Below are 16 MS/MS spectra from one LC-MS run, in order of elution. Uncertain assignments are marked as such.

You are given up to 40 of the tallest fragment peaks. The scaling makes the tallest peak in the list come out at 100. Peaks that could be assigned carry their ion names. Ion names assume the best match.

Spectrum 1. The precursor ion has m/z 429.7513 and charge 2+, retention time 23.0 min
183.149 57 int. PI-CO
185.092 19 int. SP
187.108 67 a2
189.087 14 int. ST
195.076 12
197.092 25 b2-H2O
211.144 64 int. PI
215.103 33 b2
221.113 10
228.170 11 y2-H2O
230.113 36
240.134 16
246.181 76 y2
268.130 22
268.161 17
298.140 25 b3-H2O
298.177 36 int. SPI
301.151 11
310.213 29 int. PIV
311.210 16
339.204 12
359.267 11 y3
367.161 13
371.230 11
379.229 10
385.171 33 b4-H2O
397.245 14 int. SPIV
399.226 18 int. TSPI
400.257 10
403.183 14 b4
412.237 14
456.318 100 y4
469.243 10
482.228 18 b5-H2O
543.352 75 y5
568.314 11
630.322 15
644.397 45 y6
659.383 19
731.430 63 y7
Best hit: [+26.0157]-TSTSPIVK
ID confidence: 0.90
Monoisotopic mass: 857.4858 Da | Error: +2.6 ppm | Bonds covered: 6 of 7 | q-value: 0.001

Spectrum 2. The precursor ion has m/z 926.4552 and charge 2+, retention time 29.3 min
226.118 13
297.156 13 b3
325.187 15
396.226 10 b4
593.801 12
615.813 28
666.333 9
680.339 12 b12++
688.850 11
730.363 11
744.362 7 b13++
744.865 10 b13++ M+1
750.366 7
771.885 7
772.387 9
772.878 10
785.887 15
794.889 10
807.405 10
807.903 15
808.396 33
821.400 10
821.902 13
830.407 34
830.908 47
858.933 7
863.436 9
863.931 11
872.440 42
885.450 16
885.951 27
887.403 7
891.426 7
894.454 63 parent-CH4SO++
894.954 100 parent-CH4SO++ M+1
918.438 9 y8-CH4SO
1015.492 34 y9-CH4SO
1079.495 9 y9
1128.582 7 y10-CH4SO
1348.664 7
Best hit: APQVYTIPPPKEQM[+15.9949]AK and a calcium ion in place of two protons (+37.947 Da), position not fixed by the fragments
ID confidence: 0.40

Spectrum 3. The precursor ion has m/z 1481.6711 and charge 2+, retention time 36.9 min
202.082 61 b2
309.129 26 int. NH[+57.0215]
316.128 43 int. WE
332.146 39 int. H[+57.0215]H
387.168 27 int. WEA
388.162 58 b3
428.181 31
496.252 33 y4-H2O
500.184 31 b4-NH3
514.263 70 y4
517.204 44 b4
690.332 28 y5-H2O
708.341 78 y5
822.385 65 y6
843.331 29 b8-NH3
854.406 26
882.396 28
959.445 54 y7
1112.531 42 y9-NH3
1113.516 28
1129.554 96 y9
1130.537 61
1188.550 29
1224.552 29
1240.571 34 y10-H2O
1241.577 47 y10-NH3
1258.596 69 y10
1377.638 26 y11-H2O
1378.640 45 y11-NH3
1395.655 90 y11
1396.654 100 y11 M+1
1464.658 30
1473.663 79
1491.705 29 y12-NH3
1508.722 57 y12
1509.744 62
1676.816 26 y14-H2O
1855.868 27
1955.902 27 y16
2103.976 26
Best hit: SNWEAGNTFTC[+57.0215]SVLHEGLHNH[+57.0215]HTEK
ID confidence: 0.75

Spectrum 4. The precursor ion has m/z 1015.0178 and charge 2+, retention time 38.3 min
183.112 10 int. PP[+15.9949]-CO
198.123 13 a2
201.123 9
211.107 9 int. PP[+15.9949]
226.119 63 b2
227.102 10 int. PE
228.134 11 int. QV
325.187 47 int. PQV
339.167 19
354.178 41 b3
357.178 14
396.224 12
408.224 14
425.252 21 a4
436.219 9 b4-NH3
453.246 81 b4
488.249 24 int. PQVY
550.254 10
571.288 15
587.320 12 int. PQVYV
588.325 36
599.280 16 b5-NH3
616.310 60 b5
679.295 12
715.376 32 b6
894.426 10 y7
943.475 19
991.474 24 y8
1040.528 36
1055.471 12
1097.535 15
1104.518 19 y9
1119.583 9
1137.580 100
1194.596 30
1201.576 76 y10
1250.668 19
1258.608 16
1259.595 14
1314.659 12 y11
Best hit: [+57.0215]-APQVYVLPP[+15.9949]PEEEMTKK
ID confidence: 0.20
Close rivals: [+57.0215]-APQVYVLPPPEEEM[+15.9949]TKK (prob. 0.15)

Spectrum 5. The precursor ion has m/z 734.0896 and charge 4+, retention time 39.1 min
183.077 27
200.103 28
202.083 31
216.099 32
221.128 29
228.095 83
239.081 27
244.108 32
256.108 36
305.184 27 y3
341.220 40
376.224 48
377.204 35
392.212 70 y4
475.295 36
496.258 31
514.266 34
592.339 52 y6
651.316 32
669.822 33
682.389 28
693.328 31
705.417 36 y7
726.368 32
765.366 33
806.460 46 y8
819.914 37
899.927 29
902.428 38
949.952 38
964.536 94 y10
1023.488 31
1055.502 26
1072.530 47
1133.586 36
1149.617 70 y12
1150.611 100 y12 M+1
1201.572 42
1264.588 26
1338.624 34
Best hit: AYYGNYGGYYFDYWGQGTTLTVSSAK isolated at M+1
ID confidence: 0.85
Monoisotopic mass: 2931.3028 Da | Bonds covered: 7 of 25 | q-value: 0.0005

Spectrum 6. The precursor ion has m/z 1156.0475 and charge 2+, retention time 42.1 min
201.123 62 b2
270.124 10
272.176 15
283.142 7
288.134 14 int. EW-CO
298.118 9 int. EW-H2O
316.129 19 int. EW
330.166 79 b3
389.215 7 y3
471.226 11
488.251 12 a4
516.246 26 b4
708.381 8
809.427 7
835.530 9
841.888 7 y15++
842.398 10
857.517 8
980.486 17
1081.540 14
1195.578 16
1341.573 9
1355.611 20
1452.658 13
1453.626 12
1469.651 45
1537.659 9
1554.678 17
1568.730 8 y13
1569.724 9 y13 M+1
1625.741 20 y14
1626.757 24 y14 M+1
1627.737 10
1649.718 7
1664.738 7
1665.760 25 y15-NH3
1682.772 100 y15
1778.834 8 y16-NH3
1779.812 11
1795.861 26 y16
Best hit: SLEWIGGIFPNNGD[+57.0215]TTYNQK
ID confidence: 0.35

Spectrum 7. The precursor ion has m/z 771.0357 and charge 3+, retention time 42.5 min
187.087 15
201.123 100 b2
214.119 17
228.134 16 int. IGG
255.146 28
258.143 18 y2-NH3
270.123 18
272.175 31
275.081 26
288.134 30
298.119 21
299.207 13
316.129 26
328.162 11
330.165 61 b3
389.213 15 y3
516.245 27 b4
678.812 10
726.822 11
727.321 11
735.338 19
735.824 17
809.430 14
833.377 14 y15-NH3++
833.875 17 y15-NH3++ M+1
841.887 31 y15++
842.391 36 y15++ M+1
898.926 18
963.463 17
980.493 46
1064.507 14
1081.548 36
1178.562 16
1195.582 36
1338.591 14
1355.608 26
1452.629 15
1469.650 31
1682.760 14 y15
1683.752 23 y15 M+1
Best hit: SLEWIGGIFPNNGD[+57.0215]TTYNQK
ID confidence: 0.35

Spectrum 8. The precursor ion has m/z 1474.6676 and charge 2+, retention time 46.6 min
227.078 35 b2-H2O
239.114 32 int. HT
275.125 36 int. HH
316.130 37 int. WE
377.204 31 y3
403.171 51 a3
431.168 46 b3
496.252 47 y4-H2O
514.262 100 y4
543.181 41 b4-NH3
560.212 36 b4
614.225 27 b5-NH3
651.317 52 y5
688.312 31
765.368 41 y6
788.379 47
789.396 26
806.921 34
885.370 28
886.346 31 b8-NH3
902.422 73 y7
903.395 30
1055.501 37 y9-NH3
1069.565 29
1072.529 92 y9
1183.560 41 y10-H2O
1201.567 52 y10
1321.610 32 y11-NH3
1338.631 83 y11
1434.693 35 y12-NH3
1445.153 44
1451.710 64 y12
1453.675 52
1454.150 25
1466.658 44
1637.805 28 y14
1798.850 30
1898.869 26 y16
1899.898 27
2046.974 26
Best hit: [+43.0058]-SNWEAGNTFTC[+57.0215]SVLHEGLHNHHTEK
ID confidence: 0.85
Monoisotopic mass: 2947.3056 Da | Error: +5.1 ppm | Bonds covered: 13 of 24 | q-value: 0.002

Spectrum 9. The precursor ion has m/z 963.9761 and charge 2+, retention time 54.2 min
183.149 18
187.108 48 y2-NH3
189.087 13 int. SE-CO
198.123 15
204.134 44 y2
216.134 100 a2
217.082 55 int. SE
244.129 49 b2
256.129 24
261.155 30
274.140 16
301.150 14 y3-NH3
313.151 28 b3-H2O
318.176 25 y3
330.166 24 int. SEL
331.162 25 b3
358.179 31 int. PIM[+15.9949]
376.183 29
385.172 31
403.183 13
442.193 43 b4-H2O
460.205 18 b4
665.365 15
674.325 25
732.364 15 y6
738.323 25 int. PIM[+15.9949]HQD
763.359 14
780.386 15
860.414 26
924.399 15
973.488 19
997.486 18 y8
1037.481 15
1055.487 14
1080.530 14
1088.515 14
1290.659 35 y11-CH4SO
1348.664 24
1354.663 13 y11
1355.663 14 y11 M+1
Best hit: [+57.0215]-SVSELPIM[+15.9949]HQDWLNGK
ID confidence: 0.65
Close rivals: SVSE[+57.0215]LPIM[+15.9949]HQDWLNGK (prob. 0.05)

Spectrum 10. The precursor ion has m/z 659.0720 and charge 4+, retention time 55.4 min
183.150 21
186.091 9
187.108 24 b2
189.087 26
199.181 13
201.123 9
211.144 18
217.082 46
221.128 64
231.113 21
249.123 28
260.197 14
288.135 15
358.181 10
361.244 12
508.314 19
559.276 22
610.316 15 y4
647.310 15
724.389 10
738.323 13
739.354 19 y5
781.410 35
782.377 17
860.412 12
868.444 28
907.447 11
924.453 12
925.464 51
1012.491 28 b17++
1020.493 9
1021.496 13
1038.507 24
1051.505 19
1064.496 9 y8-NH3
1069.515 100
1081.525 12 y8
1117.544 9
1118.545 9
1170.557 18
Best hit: SVSELPIM[+15.9949]HQDWLNGK[+43.0058]EFKC[+57.0215]R
ID confidence: 0.15
Close rivals: [+43.0058]-SVSELPIM[+15.9949]HQDWLNGKEFKC[+57.0215]R (prob. 0.10)

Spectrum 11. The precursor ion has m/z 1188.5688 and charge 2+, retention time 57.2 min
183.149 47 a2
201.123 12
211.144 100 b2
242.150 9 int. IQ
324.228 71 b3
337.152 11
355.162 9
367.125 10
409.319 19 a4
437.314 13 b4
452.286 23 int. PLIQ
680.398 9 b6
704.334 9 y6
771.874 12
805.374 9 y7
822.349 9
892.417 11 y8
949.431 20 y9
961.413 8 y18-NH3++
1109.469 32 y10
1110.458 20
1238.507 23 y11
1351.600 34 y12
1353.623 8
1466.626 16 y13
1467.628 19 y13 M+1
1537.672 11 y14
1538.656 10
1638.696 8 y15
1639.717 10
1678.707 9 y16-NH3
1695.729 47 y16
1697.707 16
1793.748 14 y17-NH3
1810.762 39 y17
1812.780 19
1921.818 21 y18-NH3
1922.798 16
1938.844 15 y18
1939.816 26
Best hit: IPLIQN[+0.9840]GTADLEC[+57.0215]GSTTNNAER isolated at M+1
ID confidence: 0.90
Monoisotopic mass: 2374.1071 Da | Bonds covered: 15 of 21

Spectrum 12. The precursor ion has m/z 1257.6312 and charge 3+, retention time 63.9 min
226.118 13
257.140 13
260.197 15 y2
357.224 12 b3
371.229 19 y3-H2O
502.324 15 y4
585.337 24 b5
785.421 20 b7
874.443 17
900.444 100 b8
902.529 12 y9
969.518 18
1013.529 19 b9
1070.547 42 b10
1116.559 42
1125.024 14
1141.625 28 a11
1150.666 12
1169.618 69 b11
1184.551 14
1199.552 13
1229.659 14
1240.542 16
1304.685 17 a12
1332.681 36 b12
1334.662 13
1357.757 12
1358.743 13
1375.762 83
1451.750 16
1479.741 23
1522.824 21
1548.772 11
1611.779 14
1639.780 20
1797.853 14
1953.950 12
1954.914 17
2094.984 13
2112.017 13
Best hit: ISRVEAEDLGVYYC[+57.0215]FQGSHFPYTFGGGTKLEIK isolated at M+2
ID confidence: 0.90
Monoisotopic mass: 3767.8294 Da | Bonds covered: 11 of 32 | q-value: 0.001

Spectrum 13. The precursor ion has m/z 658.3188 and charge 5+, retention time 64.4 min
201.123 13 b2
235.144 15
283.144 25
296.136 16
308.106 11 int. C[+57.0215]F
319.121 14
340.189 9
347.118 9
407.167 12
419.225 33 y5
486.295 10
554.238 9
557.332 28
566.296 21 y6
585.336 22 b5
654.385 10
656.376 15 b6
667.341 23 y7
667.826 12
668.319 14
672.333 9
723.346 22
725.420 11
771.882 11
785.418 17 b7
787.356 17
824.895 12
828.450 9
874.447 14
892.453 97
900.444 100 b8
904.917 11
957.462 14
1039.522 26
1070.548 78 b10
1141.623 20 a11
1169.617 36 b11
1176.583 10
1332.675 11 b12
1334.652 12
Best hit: ISRVEAEDLGVYYC[+57.0215]FQGSHFPYTFGGGTK isolated at M+2
ID confidence: 0.90
Monoisotopic mass: 3284.5237 Da | Bonds covered: 11 of 28 | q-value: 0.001

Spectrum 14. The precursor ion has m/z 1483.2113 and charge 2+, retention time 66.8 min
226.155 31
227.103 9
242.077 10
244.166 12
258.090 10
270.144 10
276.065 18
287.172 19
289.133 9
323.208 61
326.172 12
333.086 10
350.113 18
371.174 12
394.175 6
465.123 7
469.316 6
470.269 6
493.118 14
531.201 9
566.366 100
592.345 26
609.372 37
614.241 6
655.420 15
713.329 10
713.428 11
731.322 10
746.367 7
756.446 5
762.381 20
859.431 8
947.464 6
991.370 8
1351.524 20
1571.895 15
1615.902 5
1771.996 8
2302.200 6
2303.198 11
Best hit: no confident match

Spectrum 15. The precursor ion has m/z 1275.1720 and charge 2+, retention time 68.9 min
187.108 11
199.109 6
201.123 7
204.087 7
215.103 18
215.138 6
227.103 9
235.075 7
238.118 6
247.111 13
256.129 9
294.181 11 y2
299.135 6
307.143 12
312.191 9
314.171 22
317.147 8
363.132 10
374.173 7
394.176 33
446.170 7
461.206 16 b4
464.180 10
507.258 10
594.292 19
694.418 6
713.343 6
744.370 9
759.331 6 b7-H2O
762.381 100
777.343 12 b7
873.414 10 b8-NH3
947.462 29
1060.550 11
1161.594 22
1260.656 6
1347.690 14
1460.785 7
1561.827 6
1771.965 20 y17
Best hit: QGFQNTTIEQIASQAGVSPPTVFK isolated at M+1
ID confidence: 0.55

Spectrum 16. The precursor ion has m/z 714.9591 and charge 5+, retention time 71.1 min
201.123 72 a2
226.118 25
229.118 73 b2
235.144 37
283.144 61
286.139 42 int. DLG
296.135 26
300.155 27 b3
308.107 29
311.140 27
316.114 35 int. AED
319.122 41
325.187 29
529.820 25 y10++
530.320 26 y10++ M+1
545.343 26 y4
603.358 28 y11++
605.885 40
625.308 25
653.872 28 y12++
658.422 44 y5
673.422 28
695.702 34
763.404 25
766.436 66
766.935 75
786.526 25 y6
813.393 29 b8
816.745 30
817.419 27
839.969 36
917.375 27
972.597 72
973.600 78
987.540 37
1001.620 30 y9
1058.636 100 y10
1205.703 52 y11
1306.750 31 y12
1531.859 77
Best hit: VEAEDLGVYYC[+57.0215]FQGSHFPYTFGGGTKLEIKR isolated at M+2
ID confidence: 0.90
Monoisotopic mass: 3567.7133 Da | Bonds covered: 10 of 30 | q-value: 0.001

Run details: Peptides were generated by digestion with trypsin. Fragmentation was carried out by HCD, with Q Exactive as the instrument.